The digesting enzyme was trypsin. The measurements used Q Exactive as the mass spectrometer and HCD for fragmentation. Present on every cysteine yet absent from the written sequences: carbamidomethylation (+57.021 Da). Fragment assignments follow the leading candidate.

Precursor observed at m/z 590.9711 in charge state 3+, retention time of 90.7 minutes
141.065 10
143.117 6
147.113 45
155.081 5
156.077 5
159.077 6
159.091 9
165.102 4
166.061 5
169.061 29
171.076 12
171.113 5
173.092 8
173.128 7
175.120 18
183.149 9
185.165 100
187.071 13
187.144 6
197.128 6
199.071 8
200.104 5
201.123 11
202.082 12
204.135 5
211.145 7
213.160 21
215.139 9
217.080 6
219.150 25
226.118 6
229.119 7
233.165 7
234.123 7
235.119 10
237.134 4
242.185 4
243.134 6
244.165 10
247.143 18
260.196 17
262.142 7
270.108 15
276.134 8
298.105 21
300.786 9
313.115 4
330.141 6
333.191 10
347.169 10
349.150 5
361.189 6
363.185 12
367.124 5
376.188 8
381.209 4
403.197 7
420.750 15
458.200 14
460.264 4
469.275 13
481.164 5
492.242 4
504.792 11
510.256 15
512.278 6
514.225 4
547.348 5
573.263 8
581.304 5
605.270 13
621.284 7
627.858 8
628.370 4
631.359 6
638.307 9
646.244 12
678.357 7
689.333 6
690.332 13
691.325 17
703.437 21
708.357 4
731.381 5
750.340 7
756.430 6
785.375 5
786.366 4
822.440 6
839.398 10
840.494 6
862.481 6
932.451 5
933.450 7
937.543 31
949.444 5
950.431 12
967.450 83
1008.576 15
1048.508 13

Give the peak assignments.
147.113 is y1, 159.077 is a2, 169.061 is b2-H2O, 187.071 is b2, 187.144 is y3(2+), 242.185 is y2-H2O, 260.196 is y2, 298.105 is b3-H2O, 349.150 is SNF internal, 361.189 is NFV internal, 420.750 is y8(2+), 469.275 is y9(2+), 504.792 is y10(2+), 547.348 is y5, 627.858 is y12(2+), 646.244 is b6-H2O, 703.437 is y7, 840.494 is y8, 937.543 is y9, 1008.576 is y10

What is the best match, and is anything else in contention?
EGESNFVAPHGVSSIIK
P(correct): 0.99